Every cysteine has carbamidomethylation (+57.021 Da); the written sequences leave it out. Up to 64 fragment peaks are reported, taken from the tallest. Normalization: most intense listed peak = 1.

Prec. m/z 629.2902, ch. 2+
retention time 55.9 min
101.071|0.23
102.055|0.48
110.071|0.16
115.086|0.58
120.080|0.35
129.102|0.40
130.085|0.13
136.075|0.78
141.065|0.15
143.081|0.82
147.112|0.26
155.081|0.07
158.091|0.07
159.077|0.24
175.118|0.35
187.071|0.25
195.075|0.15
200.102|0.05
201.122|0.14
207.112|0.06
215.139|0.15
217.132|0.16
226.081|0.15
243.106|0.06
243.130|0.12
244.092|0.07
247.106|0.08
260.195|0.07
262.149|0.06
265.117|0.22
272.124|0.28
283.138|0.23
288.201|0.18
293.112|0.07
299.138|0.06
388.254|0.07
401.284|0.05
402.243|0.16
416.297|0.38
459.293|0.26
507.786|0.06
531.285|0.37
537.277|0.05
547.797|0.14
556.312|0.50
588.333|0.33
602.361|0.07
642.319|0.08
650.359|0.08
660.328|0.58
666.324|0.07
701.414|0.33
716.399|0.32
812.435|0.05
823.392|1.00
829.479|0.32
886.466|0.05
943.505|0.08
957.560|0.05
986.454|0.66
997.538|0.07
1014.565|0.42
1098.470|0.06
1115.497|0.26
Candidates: {"AAEYYEENLR": 0.99}
PTMs: none
Molecular formula: C55H80N14O20
Error: -1.2 ppm
Share of listed intensity explained: 50%
Bonds covered: 8 of 9
Source protein: GPSM2 (MEDL_8207, A0A8S3QCM1)
Protein positions: 147-156
Species: Mytilus edulis
Neutral mass: 1256.566 Da
Fragment annotation:
ion	m/z
y1	175.118
y2	288.201
y3	402.243
y4	531.285
y5	660.328
y6	823.392
y7	986.454
y8	1115.497
b2	143.081
b3	272.124
y1-NH3	158.091
y5-H2O	642.319
y8-NH3	1098.470
a2	115.086
internal EN-H2O	226.081
internal EN	244.092
internal EY-CO	265.117
internal EY	293.112
imm. E	102.055
imm. Y	136.075
Probable second peptide in the scan: FPGQLNADLRK (2+), giving y1 147.112, y3 416.297, y5 602.361, y6 716.399, y9 1014.565

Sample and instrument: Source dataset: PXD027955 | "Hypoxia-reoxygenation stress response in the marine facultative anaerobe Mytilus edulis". Material from Mytilus edulis was analysed. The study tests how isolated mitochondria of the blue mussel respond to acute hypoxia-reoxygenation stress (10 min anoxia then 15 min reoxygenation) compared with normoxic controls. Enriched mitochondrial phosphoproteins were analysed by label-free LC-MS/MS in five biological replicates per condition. Sample conditions: material: digestive gland mitochondria; extract: phosphoprotein enrichment; treatment: normoxic control. Cleaved with trypsin. Source instrument: Q Exactive.